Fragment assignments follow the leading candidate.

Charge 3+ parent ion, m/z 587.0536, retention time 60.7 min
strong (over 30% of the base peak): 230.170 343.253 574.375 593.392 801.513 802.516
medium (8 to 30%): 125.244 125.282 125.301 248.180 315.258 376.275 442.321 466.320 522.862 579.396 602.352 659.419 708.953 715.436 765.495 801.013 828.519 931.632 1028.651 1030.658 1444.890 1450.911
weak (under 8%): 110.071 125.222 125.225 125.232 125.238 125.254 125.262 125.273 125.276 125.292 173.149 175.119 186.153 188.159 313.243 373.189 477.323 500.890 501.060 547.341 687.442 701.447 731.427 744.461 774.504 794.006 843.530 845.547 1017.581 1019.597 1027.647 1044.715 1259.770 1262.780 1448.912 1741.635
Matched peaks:
376.275: y1
477.323: y2
574.375: y3
931.632: y4
466.320: y4^2
1044.715: y5
522.862: y5^2
659.419: y7^2
708.953: y8^2
343.253: b1
442.321: b2
602.352: b3
715.436: b4
828.519: b5
593.392: b6^2
315.258: a1
687.442: a4
373.189: internal VC(cam)L
744.461: internal C(cam)LLK(tmt)
230.170: tag ion
Match: (tmt)-IVC(cam)LLK(tmt)PTK(tmt) (confidence 0.99)
PTMs: a TMT 6/10/11-plex tag on the N-terminus, carbamidomethylation on C3, a TMT 6/10/11-plex tag on K6 and a TMT 6/10/11-plex tag on K9
Molecular formula: C73[13C]12H150N15[15N]3O18S
Calculated mass: 1758.1410 Da
Precursor mass error: -1.1 ppm
Share of listed intensity explained: 52%
Cleavages seen: 8 of 8
Precursor neutral mass: 1758.139 Da
Residues the ladder does not order: none

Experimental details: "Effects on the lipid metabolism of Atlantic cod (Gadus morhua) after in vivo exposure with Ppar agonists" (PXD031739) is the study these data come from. The sample under study is from Gadus morhua. The sample: material: liver. The proteins were cleaved with trypsin. Spectra were acquired by HCD fragmentation; the instrument was Q Exactive.